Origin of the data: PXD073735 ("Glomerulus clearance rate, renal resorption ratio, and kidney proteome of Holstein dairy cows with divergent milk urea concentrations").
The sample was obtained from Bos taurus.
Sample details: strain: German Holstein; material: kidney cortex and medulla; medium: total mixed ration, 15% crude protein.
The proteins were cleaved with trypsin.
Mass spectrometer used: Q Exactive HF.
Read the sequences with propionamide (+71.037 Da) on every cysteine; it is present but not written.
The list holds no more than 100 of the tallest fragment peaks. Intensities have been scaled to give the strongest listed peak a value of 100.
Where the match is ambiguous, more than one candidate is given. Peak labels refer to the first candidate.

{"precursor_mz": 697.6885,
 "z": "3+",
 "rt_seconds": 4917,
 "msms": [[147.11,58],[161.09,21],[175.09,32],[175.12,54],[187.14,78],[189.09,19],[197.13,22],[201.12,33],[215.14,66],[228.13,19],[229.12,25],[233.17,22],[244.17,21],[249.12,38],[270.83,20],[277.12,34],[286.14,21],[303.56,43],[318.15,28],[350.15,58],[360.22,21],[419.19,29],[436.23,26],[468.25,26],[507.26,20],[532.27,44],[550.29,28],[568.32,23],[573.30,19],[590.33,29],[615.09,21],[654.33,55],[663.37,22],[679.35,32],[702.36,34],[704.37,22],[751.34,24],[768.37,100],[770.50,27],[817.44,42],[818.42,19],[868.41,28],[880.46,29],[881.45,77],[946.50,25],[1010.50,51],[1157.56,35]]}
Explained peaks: y1 147.11, y3 360.22, y4 507.26, y5 654.33, y6 768.37, y7 881.45, y8 1010.50, y9 1157.56, b2 189.09, b5 550.29, b6 663.37, y5-CH4SO 590.33, y6-CH4SO 704.37, y6-NH3 751.34, y8-CH4SO 946.50, b3-H2O 318.15, b4-H2O 419.19, b5-H2O 532.27, a2 161.09, int IGD 286.14
Plausible peptides:
1. TSFTLIGDVFELNFM(ox)NVK (confidence 99%)
Modifications: oxidation on M15
Calculated monoisotopic mass: 2090.0394 Da
Error: +2.0 ppm
Cleavages seen: 11 of 17
Taxon: Bos taurus
Measured neutral mass: 2090.044 Da